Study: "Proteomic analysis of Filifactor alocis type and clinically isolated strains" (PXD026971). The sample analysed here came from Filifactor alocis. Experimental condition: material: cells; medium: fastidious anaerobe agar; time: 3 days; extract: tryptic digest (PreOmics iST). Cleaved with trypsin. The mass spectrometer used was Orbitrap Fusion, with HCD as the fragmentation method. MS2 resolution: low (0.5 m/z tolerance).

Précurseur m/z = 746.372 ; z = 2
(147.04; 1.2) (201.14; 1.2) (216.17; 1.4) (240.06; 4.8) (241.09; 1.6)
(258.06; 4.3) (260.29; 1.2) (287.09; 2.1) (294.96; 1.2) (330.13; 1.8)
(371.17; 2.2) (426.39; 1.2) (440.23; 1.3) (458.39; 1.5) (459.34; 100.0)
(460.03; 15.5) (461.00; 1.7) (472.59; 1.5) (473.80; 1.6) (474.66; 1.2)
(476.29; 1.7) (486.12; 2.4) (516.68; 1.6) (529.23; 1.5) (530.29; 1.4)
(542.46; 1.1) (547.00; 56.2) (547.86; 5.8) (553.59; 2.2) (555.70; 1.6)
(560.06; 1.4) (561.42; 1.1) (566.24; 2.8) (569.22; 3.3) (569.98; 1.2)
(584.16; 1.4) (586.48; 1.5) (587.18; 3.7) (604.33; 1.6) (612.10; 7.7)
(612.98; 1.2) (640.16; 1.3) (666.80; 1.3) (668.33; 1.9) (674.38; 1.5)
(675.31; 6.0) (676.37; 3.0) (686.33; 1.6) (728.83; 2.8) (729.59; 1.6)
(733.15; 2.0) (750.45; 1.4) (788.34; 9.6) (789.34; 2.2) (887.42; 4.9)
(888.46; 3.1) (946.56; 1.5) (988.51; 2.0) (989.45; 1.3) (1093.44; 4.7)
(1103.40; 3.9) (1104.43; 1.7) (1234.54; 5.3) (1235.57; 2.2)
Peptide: EQMDTVIAQSEIK
Posterior probability: 0.99
Modifications: none | Elemental formula: C62H106N16O24S | Matched intensity: 16% | Bonds covered: 6 of 12 | From protein: Uncharacterized protein (HMPREF0389_00414, D6GS58) | Order taken from the database: E1-Q2, M3-D4, A8-S10, E11-K13
Fragment annotation:
675.31  y(6)
788.34  y(7)
887.42  y(8)
988.51  y(9)
1234.54  y(11)
258.06  b(2)
1103.40  b(10)
240.06  b(2)-H2O
486.12  b(4)-H2O
676.37  y(6)+i
989.45  y(9)+i
1104.43  b(10)+i
1235.57  y(11)+i